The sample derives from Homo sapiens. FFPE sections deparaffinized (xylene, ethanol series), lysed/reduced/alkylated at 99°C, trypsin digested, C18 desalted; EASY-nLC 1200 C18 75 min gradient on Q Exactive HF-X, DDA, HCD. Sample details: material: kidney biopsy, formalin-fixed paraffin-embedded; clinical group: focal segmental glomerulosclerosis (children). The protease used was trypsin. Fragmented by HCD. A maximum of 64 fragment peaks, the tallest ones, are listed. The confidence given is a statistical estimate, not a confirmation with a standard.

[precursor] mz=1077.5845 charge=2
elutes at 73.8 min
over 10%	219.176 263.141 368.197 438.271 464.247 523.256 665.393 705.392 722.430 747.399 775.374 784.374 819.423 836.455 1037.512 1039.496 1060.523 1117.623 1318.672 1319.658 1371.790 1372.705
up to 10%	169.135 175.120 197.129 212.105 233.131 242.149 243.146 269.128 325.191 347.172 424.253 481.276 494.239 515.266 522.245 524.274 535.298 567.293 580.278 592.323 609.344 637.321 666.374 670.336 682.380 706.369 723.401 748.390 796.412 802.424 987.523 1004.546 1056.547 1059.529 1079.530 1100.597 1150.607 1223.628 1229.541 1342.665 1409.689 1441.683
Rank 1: GNPVLQLNPALPGVFGGPYPF [almost certain, 99%]
Mass error: +10.9 ppm | Explained intensity: 55% | Cleavages seen: 12 of 20 | Protein: V-type proton ATPase 116 kDa subunit a 1 (ATP6V0A1, Q93050) | Protein positions: 496-516 | Measured neutral mass: 2153.154 Da | Peptide ends: one end was not made by the enzyme | Order taken from the database: G1-P3, P9-A10, P12-V14, F15-G16, P18-Y19, P20-F21
Peak labels:
263.141: y2 +PF
523.256: y4 +PY
580.278: y5 +G
784.374: y7 +FG
1037.512: y10 +PGV
1150.607: y11 +L
1318.672: y13 +PA
269.128: b3 +GNP
368.197: b4 +V
481.276: b5 +L
609.344: b6 +Q
722.430: b7 +L
836.455: b8 +N
1004.546: b10 +PA
1117.623: b11 +L
464.247: b5-NH3
705.392: b7-NH3
819.423: b8-NH3
987.523: b10-NH3
1100.597: b11-NH3
169.135: internal PV-CO
197.129: internal PV
212.105: internal NP
242.149: internal LQ
325.191: internal LNP
438.271: internal PVLQ
515.266: internal PGVFGG